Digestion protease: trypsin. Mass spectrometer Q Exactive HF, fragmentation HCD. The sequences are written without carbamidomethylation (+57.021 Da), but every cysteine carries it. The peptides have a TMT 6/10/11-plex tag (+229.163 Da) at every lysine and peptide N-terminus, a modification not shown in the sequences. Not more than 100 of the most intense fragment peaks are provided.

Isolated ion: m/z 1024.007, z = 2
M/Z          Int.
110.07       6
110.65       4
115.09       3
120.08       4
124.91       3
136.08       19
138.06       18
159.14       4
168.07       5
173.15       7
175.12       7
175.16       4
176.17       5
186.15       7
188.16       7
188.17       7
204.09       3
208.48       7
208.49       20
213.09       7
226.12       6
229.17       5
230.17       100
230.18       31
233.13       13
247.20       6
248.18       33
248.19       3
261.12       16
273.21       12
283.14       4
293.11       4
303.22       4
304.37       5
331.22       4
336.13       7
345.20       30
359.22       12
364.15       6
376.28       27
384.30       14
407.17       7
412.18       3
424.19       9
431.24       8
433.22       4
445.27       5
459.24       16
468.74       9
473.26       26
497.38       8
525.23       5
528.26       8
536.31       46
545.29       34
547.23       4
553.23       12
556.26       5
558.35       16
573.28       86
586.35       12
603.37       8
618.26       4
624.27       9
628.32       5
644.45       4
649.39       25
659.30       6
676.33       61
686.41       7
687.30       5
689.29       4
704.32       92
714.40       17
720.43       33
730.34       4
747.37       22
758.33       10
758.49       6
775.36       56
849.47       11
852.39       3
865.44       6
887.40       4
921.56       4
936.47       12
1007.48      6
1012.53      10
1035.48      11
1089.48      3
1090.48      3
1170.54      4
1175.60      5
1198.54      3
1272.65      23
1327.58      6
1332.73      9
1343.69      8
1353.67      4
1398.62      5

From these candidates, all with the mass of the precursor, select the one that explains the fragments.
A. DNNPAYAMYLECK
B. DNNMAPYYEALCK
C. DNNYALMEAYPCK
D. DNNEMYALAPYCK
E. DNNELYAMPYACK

Selected: B, DNNMAPYYEALCK. The counts of b and y ions that match are 5 for A, 18 for B, 5 for C, 5 for D and 5 for E.

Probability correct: 99%
Ions assigned:
- imm Y, 136.08
- intact tag, 230.17
- int PY-CO, 233.13
- int PY, 261.12
- int YE, 293.11
- b1, 345.20
- int YEA, 364.15
- y1, 376.28
- int PYY, 424.19
- a2, 431.24
- b2, 459.24
- y2, 536.31
- a3, 545.29
- int PYYE, 553.23
- b3-NH3, 556.26
- b3, 573.28
- int PYYEA, 624.27
- y3, 649.39
- a4, 676.33
- b4-NH3, 687.30
- b4, 704.32
- y4, 720.43
- a5, 747.37
- b5-NH3, 758.33
- b5, 775.36
- y5, 849.47
- a7, 1007.48
- y6, 1012.53
- b7, 1035.48
- a8, 1170.54
- y7, 1175.60
- b8, 1198.54
- y8, 1272.65
- b9, 1327.58
- y9, 1343.69
- b10, 1398.62